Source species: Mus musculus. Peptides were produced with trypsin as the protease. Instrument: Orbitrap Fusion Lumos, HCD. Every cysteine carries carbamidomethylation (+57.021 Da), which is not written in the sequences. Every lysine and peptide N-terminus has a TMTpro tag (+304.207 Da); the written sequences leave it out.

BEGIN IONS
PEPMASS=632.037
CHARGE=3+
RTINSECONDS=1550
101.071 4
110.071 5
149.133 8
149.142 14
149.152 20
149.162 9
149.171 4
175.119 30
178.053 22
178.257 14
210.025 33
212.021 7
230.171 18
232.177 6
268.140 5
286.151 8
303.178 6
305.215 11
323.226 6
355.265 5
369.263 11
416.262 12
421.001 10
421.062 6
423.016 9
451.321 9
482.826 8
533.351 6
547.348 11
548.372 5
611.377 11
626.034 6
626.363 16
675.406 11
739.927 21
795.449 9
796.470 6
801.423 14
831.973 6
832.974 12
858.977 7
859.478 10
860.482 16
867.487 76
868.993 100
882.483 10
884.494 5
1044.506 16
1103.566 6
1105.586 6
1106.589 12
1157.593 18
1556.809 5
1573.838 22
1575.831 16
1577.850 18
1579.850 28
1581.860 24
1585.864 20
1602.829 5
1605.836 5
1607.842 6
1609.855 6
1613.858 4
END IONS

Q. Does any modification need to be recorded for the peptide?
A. No.

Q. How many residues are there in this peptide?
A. Residues: 10.

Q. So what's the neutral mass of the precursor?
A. Take the m/z, subtract 1.00728, multiply what remains by 3, and you get 1893.089 Da.

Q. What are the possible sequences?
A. KLNEQQELQR 0.99

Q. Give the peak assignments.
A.
101.071	imm. Q
175.119	y1
286.151	y2-NH3
303.178	y2
305.215	cleaved tag
369.263	b1^2+
416.262	y3
482.826	b3^2+
547.348	b4^2+
611.377	b5^2+
626.034	parent-H2O^3+
626.363	parent-NH3^3+
675.406	b6^2+
739.927	b7^2+
796.470	b8^2+
801.423	y6
1044.506	y8
1157.593	y9